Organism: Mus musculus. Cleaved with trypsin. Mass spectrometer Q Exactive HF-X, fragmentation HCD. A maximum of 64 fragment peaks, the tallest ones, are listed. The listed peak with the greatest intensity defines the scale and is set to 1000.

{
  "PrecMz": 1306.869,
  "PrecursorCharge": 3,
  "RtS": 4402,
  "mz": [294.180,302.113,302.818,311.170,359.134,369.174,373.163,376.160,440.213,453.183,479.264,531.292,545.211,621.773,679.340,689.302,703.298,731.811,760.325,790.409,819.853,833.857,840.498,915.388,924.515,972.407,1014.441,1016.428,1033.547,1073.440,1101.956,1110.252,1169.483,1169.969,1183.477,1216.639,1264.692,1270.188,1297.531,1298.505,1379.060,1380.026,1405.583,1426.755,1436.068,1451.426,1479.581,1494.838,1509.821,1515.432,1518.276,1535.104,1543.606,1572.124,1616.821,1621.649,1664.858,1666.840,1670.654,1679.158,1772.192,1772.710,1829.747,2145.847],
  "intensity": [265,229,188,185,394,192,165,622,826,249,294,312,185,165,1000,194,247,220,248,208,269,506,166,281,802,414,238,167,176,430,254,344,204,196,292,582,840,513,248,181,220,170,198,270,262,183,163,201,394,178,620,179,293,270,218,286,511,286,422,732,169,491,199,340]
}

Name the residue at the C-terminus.
N, that is, asparagine.

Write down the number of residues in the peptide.
A total of 40 residues.

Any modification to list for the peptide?
No, nothing to report.

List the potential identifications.
SGGGGHGGSRGFGGGGYGGFYNSDGYGGNYNSQGVDWWGN
Confidence: firm

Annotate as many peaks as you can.
y3	376.160
b6	453.183
b12	1014.441
b16++	621.773
b17	1405.583
b17++	703.298
b18++	731.811
b19++	760.325
b20++	833.857
b21	1829.747
b21++	915.388
b22++	972.407
b24	2145.847
b24++	1073.440
b25++	1101.956
b26++	1183.477
b29++	1297.531
b30++	1379.060
b31++	1436.068
b32++	1479.581
b33++	1543.606
b34++	1572.124
b35++	1621.649
b36++	1679.158
b37++	1772.192
y3-NH3	359.134
y4-NH3	545.211
b33-NH3++	1535.104
b36-NH3++	1670.654
DW internal	302.113
WW internal	373.163

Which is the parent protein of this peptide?
ATP-dependent RNA helicase DDX3X (Ddx3x, Q62167), residues 623 to 662.

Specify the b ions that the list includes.
b6, b12, b16, b17, b18, b19, b20, b21, b22, b24, b25, b26, b29, b30, b31, b32, b33, b34, b35, b36 and b37.

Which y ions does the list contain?
y3.